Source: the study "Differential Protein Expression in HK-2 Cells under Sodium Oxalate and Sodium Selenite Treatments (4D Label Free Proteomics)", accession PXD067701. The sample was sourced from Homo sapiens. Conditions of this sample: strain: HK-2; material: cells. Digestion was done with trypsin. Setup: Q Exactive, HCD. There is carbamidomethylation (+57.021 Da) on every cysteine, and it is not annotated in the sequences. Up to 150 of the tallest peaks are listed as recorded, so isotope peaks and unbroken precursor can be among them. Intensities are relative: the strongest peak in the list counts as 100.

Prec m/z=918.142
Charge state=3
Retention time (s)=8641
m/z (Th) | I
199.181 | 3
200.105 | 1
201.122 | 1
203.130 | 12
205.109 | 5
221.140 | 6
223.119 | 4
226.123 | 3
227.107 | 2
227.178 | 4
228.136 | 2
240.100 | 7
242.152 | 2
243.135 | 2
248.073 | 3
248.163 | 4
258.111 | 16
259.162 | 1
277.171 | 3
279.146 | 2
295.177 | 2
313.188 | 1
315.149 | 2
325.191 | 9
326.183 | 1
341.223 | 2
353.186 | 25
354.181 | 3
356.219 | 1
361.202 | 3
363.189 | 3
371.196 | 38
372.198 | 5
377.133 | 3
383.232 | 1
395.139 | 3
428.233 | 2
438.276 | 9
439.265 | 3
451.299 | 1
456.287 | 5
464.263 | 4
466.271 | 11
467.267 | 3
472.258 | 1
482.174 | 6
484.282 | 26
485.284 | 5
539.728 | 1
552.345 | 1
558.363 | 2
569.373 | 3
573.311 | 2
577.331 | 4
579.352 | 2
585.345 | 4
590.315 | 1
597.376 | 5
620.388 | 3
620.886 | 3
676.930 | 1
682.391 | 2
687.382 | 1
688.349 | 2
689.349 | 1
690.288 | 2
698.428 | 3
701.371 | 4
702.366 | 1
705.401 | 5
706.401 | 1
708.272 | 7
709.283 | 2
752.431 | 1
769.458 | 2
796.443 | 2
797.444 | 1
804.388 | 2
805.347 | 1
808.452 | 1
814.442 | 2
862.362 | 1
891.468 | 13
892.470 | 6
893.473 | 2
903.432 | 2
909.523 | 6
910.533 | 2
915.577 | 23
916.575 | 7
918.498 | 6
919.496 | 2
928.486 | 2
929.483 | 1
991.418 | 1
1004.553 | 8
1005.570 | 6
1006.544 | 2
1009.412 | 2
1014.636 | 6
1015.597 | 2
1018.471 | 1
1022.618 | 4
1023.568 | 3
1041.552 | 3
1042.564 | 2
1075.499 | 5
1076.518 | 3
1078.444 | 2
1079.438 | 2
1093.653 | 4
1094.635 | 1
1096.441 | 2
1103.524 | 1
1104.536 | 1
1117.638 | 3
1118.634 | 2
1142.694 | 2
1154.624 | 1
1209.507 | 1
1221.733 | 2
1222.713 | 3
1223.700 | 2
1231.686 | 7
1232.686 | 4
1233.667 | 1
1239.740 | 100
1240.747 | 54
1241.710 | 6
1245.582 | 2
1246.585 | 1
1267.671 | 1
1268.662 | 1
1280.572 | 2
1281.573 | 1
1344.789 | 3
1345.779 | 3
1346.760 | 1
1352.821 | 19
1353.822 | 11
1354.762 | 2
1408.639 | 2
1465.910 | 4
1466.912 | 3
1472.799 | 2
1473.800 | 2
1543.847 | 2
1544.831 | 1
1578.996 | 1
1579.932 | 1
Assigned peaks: b2 = 248.073 | y2 = 248.163 | y6²⁺ = 353.186 | y3 = 363.189 | b3-H2O = 377.133 | b3 = 395.139 | b4 = 482.174 | y5 = 577.331 | y6-H2O = 687.382 | y6-NH3 = 688.349 | y6-NH3 M+1 = 689.349 | b6 = 708.272 | b8 = 862.362 | y7 = 891.468 | y7 M+1 = 892.470 | y7 M+2 = 893.473 | b9-H2O = 991.418 | y8 = 1004.553 | b9 = 1009.412 | b10-H2O = 1078.444 | b10-H2O M+1 = 1079.438 | b10 = 1096.441 | y9 = 1117.638 | y9 M+1 = 1118.634 | y10 = 1231.686 | y10 M+1 = 1232.686 | b12 = 1280.572 | b12 M+1 = 1281.573 | y11 = 1344.789 | b13 = 1408.639 | y12 = 1472.799 | y12 M+1 = 1473.800 | y13 = 1543.847
Likeliest peptide: CSFSPEPGFSLAQLNLIWQLTDTK
Confidence: confident, 99%
PTMs: only the fixed ones
Formula: C125H190N30O38S
Backbone bonds with an ion: 18 of 23
Protein match: CD276 antigen (CD276, Q5ZPR3)
Taxon: Homo sapiens
Neutral mass: 2751.404 Da
Stretches of unproven order: C1-S2, P5-E6, P7-G8, L20-T21, T23-K24